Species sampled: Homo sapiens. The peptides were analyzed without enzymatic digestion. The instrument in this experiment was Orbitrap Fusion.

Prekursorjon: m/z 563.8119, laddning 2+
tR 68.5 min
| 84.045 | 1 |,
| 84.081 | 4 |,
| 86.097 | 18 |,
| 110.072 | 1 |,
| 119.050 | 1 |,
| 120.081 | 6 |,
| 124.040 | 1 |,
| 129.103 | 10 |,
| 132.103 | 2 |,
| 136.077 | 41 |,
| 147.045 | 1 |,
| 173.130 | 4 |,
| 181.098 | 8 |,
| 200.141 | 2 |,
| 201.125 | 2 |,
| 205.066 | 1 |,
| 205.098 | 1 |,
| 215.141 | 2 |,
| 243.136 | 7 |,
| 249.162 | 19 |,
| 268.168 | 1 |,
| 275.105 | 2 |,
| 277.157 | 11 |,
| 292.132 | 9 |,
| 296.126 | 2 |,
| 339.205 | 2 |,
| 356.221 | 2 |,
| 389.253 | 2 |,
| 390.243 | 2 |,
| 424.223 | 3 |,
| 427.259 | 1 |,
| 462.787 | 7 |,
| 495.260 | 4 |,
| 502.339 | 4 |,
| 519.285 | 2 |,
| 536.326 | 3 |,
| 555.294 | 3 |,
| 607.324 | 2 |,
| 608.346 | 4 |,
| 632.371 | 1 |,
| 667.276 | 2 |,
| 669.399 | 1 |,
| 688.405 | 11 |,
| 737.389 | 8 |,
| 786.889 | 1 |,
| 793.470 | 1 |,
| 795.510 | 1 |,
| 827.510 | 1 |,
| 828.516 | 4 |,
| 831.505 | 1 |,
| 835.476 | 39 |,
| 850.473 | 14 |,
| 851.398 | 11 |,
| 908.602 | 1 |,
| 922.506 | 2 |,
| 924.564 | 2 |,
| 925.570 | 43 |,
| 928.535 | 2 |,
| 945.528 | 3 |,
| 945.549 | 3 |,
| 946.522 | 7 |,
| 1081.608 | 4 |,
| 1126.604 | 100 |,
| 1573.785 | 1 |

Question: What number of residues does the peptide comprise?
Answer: Peptide length = 9 residues.

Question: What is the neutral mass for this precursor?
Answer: A neutral mass of 1125.609 Da follows from (m/z − 1.00728) × 2.

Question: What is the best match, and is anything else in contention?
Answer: YLIEIAKNY - 0.99

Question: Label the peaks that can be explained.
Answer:
m/z 84.045: immonium E-H2O
m/z 84.081: immonium K-NH3
m/z 86.097: immonium L/I
m/z 136.077: immonium Y
m/z 249.162: a2
m/z 277.157: b2
m/z 296.126: y2
m/z 356.221: int(LIE)
m/z 390.243: b3
m/z 424.223: y3
m/z 427.259: int(IEIA)
m/z 495.260: y4
m/z 519.285: b4
m/z 608.346: y5
m/z 632.371: b5
m/z 737.389: y6
m/z 831.505: b7
m/z 850.473: y7
m/z 945.549: b8
Looks chimeric with: YQFGEIRTI, 2+, precursor 563.80. Ions: y1 132.103, b2 292.132, y3 389.253, y4 502.339, y6 688.405, y7 835.476